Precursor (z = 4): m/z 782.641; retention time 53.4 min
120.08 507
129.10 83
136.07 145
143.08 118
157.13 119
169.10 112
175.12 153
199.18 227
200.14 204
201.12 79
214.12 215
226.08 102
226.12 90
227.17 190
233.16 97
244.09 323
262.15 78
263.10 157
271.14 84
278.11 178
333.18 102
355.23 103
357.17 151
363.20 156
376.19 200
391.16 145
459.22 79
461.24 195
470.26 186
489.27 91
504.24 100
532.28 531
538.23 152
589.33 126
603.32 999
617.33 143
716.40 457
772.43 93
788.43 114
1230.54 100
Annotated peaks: 175.12 y1; 262.15 y2; 333.18 y3; 461.24 y4; 532.28 y5; 603.32 y6; 716.40 y7; 278.11 b3; 143.08 internal AA; 201.12 internal IS; 226.08 internal EN-18; 244.09 internal EN; 271.14 internal AAQ; 391.16 internal ENF; 504.24 internal ENFL; 120.08 imm F; 136.07 imm Y
Peptide call: YGGIYMDTDVISIRPIPEENFLAAQASR picked at isotope +1 [0.90]
Formula: C139H216N36O44S; Matched intensity: 57%; Protein match: Alpha-1,4-N-acetylglucosaminyltransferase (A4GNT, Q9UNA3); Organism: Homo sapiens; Neutral mass: 3126.535 Da (M+1 peak)

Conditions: Source organism: Homo sapiens. The peptides result from digestion with trypsin. The data were collected using HCD fragmentation.